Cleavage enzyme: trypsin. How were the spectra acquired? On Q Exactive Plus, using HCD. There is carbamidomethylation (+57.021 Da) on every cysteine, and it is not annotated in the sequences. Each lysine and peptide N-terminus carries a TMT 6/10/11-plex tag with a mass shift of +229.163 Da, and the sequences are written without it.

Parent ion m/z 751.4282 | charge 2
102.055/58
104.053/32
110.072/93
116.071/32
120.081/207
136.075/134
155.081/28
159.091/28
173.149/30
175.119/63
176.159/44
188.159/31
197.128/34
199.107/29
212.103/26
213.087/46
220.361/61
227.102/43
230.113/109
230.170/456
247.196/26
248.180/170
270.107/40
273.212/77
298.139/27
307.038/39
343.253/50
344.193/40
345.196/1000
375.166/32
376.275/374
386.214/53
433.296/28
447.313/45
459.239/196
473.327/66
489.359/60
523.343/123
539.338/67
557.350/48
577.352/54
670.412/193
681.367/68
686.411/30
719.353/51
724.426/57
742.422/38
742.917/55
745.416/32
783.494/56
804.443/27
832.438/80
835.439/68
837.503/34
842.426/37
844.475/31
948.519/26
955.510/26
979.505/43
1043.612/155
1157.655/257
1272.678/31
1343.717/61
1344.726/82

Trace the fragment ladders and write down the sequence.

For precursor m/z 751.4282 and charge 2+: neutral mass 1500.842 Da.

y series from the C-terminal end, starting value H2O + H+ (19.018):
y1 376.275: +357.257 = K(+229.16)
y2 523.343: +147.068 = F
y3 670.412: +147.069 = F
y4 783.494: +113.082 = L/I
y6 1043.612: +260.118 = a gap (could be L/I + M(+15.99), or P + Y, in either order)
y7 1157.655: +114.043 = N
Intact peptide (MH+) less the final y ion: 344.19 = a mass that would fit D, after taking off the terminal +229.16

The b series is read from the N-terminus and starts from a proton (1.007):
b1 345.196: +344.189 = a mass that would fit D, after taking off the terminal +229.16
b2 459.239: +114.043 = N
b4 719.353: +260.114 = a gap (could be L/I + M(+15.99), or P + Y, in either order)
b5 832.438: +113.085 = L/I
b6 979.505: +147.067 = F
The whole peptide (MH+ - H2O) lies 504.33 above the last b ion, matching a gap (could be F + K(+229.16), in either order)

The steps fix [344.189 Da]N[260.114 Da]LFFK, where a mass stands for residues that they leave open. Each L may be isoleucine.

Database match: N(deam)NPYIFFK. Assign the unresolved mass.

344.189 = (tmt)-N(deam) (calculated 344.190)
260.114 = PY (calculated 260.116)
Whole peptide: calculated 1500.838 Da, measured 1500.842.

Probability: 99%
Peaks accounted for: 120.081 [immonium F], 136.075 [immonium Y], 212.103 [int. NP], 230.170 [cleaved tag], 345.196 [b_1], 375.166 [int. NPY], 376.275 [y_1], 459.239 [b_2], 523.343 [y_2], 670.412 [y_3], 719.353 [b_4], 742.422 [p-H2O^2+], 742.917 [p-NH3^2+], 783.494 [y_4], 804.443 [a_5], 832.438 [b_5], 979.505 [b_6], 1043.612 [y_6], 1157.655 [y_7]